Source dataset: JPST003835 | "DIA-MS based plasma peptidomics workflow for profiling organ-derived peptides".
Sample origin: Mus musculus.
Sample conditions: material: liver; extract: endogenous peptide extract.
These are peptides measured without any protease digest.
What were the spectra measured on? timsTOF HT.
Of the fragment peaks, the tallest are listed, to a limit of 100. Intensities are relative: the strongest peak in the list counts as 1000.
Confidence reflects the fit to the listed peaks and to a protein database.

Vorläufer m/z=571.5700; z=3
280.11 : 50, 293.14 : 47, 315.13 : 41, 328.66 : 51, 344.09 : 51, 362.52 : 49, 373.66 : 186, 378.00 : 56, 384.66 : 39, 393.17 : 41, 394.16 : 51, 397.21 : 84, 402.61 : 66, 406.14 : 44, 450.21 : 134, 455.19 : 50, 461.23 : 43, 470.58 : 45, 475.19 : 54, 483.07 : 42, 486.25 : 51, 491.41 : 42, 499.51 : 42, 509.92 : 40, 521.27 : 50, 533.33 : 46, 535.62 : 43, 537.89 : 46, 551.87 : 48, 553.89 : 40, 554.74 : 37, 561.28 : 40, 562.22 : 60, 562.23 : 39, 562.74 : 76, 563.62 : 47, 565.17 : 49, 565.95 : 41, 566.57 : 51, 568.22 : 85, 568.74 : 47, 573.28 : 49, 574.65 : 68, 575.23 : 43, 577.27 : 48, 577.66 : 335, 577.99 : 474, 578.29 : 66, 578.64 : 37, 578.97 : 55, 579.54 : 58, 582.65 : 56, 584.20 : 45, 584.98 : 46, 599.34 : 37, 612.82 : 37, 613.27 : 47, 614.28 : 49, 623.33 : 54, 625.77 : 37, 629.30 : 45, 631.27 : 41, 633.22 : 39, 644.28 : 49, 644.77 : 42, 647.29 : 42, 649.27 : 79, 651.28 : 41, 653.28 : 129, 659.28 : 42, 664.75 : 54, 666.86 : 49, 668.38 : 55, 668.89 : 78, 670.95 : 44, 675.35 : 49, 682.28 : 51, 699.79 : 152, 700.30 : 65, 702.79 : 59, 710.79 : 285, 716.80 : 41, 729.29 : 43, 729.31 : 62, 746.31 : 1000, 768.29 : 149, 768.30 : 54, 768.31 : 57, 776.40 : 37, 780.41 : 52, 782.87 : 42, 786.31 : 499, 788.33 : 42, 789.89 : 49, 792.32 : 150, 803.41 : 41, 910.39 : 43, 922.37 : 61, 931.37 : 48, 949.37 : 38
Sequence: EYDGHTTYPSHQYD (very strong, 99%)
Precursor mass error: +7.7 ppm
Cleavages seen: 8 of 13
Protein: Flavin reductase (NADPH) (Blvrb, Q923D2)
Order not shown by the fragments: G4-T7, Q12-D14
Fragment matches: 562.22 y(4); 649.27 y(5); 746.31 y(6); 373.66 y(6)^2; 455.19 y(7)^2; 653.28 y(11)^2; 710.79 y(12)^2; 792.32 y(13)^2; 644.77 b(11)^2; 729.29 y(6)-17; 644.28 y(11)-18^2; 584.20 b(5)-18; 786.31 b(7)-18; 949.37 b(8)-18; 475.19 b(8)-18^2; 699.79 b(12)-18^2; 450.21 int. PSHQ